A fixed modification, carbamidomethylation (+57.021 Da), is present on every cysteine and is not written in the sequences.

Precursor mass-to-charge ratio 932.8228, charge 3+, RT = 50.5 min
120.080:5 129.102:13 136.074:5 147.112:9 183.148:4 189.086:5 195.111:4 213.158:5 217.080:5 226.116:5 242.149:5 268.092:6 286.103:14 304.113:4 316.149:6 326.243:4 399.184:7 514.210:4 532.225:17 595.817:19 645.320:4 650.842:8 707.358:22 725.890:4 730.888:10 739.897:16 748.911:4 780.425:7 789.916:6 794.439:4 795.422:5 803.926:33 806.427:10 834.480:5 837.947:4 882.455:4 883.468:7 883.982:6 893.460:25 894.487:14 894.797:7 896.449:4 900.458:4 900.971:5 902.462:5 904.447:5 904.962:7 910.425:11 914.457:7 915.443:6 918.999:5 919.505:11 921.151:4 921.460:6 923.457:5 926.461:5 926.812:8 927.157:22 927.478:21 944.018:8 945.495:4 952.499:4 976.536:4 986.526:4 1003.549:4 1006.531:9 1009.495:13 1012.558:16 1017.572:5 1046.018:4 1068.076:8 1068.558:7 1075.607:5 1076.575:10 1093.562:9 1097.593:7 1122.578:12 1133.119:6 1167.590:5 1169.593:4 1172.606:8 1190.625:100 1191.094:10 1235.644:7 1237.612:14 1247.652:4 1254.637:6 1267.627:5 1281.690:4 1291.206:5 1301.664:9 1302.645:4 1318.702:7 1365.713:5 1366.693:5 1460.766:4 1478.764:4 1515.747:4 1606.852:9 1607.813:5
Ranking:
  DTSLDIQHVLDKLQPSLSVGSTESVK | near certain, 99%
Calculated mass: 2795.4553 Da
Annotated peaks:
y1-H2O	129.102
y1	147.112
a2	189.086
VL internal	213.158
b2	217.080
IQ internal	242.149
b3-H2O	286.103
b3	304.113
SLD internal	316.149
b4-H2O	399.184
b5-H2O	514.210
b5	532.225
y12^2+	595.817
b6	645.320
y13-H2O^2+	650.842
y7	707.358
b13-H2O^2+	730.888
b13^2+	739.897
y15^2+	780.425
b14-NH3^2+	795.422
b14^2+	803.926
y8	806.427
y16^2+	837.947
y9	893.460
y17^2+	894.487
b8	910.425
parent-H2O^3+	926.812
parent-NH3^3+	927.157
y18^2+	944.018
b17^2+	952.499
y19-H2O^2+	1003.549
y10	1006.531
b9	1009.495
y19^2+	1012.558
y20-NH3^2+	1068.076
y20^2+	1076.575
y11	1093.562
b10	1122.578
y21^2+	1133.119
y12-H2O	1172.606
y12	1190.625
b11	1237.612
b24-NH3^2+	1267.627
y24-H2O^2+	1281.690
y13-NH3	1301.664
y13	1318.702
b12	1365.713
b13-H2O	1460.766
b13	1478.764
b14	1606.852

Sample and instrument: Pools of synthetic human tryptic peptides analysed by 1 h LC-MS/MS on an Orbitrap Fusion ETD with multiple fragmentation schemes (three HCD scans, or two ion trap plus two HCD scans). Fragmented by HCD. Material: synthetic peptides.